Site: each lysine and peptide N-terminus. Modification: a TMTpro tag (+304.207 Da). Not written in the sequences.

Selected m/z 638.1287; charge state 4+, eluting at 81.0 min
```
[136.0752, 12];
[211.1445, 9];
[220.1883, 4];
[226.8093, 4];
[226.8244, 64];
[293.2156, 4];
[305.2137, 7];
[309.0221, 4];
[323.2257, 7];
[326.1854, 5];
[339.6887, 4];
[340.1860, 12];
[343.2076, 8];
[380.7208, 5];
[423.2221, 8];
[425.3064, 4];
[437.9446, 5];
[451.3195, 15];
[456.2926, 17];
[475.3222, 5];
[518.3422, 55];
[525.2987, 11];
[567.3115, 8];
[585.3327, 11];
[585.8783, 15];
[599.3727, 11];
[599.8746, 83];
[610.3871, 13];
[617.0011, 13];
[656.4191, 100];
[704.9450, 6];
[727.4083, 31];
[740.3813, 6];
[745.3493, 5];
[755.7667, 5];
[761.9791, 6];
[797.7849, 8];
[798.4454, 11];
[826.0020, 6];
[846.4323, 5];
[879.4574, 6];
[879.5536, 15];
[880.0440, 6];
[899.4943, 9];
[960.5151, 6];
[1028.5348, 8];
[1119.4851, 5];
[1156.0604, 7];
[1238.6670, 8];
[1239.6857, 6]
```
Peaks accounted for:
343.21,y3
456.29,y4
585.33,y5
727.41,y7
798.45,y8
899.49,y9
1028.53,y10
1238.67,y12
518.34,b4²⁺
599.87,b5²⁺
656.42,b6²⁺
704.95,b7²⁺
826.00,b9²⁺
326.19,y3-NH3
211.14,internal LP
340.19,internal PLE
136.08,immonium Y
305.21,cleaved tag
Assignment: KLGQYLPLETAAAEIPAR
Chance of being right: 99%
Monoisotopic mass: 2548.4874 Da
Explained intensity: 58%
Cleavages seen: 11 of 17
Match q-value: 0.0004
Neutral mass: 2548.486 Da
Order not shown by the fragments: K1-Q4, P16-R18

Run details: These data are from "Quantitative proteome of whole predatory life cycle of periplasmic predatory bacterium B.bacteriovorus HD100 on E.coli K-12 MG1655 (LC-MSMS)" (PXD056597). Species sampled: Bdellovibrio bacteriovorus HD100. Recorded for this sample: strain: HD100 and K-12 MG1655; material: cell pellet; genotype: wild type; medium: Ca/HEPES buffer. Digested with trypsin. Measurements were performed with Orbitrap Fusion Lumos as the instrument.